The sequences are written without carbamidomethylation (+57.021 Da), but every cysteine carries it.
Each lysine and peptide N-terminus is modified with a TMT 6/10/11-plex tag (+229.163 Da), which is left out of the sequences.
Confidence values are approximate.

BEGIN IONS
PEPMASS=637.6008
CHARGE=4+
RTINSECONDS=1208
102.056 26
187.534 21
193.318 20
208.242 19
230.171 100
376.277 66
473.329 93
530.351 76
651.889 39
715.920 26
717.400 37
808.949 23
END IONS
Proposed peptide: VTTADKLDQEGSENAGPK
Match confidence: 0.90
Could also be: none
Modified residues: only the fixed ones
Chemical formula: C100[13C]12H186N25[15N]3O38
Bond coverage: 7 of 17
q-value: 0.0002
Organism: Danio rerio
Peak labels: 376.277 [y1] | 473.329 [y2] | 530.351 [y3] | 717.400 [b5] | 651.889 [b8(2+)] | 715.920 [b9(2+)] | 808.949 [b11(2+)] | 102.056 [Imm-E] | 230.171 [cleaved tag]

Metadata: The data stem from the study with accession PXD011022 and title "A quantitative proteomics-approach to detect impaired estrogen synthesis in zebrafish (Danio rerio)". The analysed material came from Danio rerio. Sample conditions: material: testis; time: 21 days exposure. Proteins were cut into peptides with trypsin. Instrument | Q Exactive.